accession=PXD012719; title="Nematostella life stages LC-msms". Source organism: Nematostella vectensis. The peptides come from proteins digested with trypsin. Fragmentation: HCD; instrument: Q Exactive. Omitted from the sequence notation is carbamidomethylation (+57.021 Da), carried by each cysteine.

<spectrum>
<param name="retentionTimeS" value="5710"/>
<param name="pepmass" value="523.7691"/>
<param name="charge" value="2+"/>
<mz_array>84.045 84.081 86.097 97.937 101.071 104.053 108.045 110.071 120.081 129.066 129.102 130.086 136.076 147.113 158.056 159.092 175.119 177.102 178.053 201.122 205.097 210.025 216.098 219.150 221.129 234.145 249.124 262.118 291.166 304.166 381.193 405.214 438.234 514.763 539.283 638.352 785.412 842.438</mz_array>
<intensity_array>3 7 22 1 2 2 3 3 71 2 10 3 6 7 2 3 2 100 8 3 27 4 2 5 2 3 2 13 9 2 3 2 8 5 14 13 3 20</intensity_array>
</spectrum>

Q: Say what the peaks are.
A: y(1)+ = 147.113, y(2)+ = 234.145, y(3)+ = 291.166, y(4)+ = 438.234, y(5)+ = 539.283, y(6)+ = 638.352, y(7)+ = 785.412, y(8)+ = 842.438, b(2)+ = 205.097, b(3)+ = 262.118, y(1)-H2O+ = 129.102, y(1)-NH3+ = 130.086, a(2)+ = 177.102, parent-H2O++ = 514.763, int VT = 201.122, int TF-CO = 221.129, int TF = 249.124, int GFV = 304.166, int GFVT = 405.214, immonium K-NH3 = 84.081, immonium F = 120.081

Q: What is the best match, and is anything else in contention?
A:
1. GFGFVTFGSK, confident

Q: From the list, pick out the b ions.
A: b2 and b3.